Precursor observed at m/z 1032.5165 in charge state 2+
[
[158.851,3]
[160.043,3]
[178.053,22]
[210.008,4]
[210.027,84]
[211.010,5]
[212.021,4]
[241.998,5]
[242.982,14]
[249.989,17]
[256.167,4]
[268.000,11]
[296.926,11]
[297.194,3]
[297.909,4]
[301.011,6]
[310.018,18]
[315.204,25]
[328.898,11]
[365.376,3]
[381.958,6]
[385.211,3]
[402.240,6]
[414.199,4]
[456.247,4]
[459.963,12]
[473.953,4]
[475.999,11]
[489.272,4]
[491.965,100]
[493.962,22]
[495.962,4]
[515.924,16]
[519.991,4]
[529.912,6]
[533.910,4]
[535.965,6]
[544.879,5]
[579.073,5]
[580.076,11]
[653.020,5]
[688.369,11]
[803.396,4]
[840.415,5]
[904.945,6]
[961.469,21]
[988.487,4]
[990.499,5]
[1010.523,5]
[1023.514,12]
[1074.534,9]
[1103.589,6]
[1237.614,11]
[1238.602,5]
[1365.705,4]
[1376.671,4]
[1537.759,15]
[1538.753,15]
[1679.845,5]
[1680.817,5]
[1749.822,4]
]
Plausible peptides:
1. AAIEAAGDKYISADAQSSPAK [99%]
Monoisotopic mass: 2063.0171 Da
Precursor mass error: +0.6 ppm
Share of listed intensity explained: 29%
Bonds covered: 13 of 20
Peak annotations:
[
[158.851,3] (unknown)
[160.043,3] (unknown)
[178.053,22] (unknown)
[210.008,4] (unknown)
[210.027,84] (unknown)
[211.010,5] (unknown)
[212.021,4] (unknown)
[241.998,5] (unknown)
[242.982,14] (unknown)
[249.989,17] (unknown)
[256.167,4] (b3)
[268.000,11] (unknown)
[296.926,11] (unknown)
[297.194,3] (y3-H2O)
[297.909,4] (unknown)
[301.011,6] (unknown)
[310.018,18] (unknown)
[315.204,25] (y3)
[328.898,11] (unknown)
[365.376,3] (unknown)
[381.958,6] (unknown)
[385.211,3] (b4)
[402.240,6] (y4)
[414.199,4] (unknown)
[456.247,4] (b5)
[459.963,12] (unknown)
[473.953,4] (unknown)
[475.999,11] (unknown)
[489.272,4] (y5)
[491.965,100] (unknown)
[493.962,22] (unknown)
[495.962,4] (unknown)
[515.924,16] (unknown)
[519.991,4] (unknown)
[529.912,6] (unknown)
[533.910,4] (unknown)
[535.965,6] (unknown)
[544.879,5] (unknown)
[579.073,5] (unknown)
[580.076,11] (unknown)
[653.020,5] (unknown)
[688.369,11] (y7)
[803.396,4] (y8)
[840.415,5] (y17^2)
[904.945,6] (y18^2)
[961.469,21] (y10)
[988.487,4] (y20-NH3^2)
[990.499,5] (b10)
[1010.523,5] (unknown)
[1023.514,12] (precursor-H2O^2)
[1074.534,9] (y11)
[1103.589,6] (b11)
[1237.614,11] (y12)
[1238.602,5] (unknown)
[1365.705,4] (y13)
[1376.671,4] (b14)
[1537.759,15] (y15)
[1538.753,15] (y15+i)
[1679.845,5] (y17)
[1680.817,5] (unknown)
[1749.822,4] (b18)
]

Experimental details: The peptides result from digestion with trypsin. These spectra were measured on Q Exactive.